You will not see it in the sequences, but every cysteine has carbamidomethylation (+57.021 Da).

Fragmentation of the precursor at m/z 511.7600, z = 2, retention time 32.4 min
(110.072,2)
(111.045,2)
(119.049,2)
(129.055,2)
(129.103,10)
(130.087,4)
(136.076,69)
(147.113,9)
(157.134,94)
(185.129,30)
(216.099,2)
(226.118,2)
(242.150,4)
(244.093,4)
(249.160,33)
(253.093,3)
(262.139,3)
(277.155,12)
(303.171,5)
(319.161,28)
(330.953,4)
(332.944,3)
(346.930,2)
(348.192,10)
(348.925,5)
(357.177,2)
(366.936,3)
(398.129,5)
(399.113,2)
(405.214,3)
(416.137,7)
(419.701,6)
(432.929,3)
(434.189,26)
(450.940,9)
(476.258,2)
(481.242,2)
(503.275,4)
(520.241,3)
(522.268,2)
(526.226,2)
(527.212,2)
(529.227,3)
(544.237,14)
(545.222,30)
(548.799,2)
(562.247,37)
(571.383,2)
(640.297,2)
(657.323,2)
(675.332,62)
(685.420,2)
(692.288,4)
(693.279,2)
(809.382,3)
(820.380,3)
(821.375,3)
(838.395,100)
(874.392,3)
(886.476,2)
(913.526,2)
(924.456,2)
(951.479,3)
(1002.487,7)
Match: ALYLQDGDK (prob. 99%)
PTMs: none
Theoretical neutral mass: 1021.5080 Da
Share of listed intensity explained: 85%
From protein: Outer dynein arm-docking complex subunit 4 (ODAD4, Q96NG3)
Protein positions: 39-47
Taxon: Homo sapiens
Observed mass: 1021.505 Da
Residues whose order the peaks leave open: none
Fragment matches: {"838.395": "y7", "157.134": "a2", "136.076": "imm Y", "675.332": "y6", "562.247": "y5", "249.160": "internal LY-CO", "185.129": "b2", "545.222": "y5-NH3", "319.161": "y3", "434.189": "y4", "544.237": "y5-H2O", "277.155": "internal LY", "348.192": "b3", "129.103": "y1-H2O", "147.113": "y1", "419.701": "y7++", "244.093": "internal QD", "242.150": "internal LQ", "130.087": "y1-NH3", "262.139": "y2", "520.241": "internal YLQD", "951.479": "y8", "405.214": "internal YLQ", "821.375": "y7-NH3", "820.380": "y7-H2O", "216.099": "internal QD-CO", "357.177": "internal LQD", "657.323": "y6-H2O"}

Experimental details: The sample was taken from Homo sapiens. Dissociation method: HCD.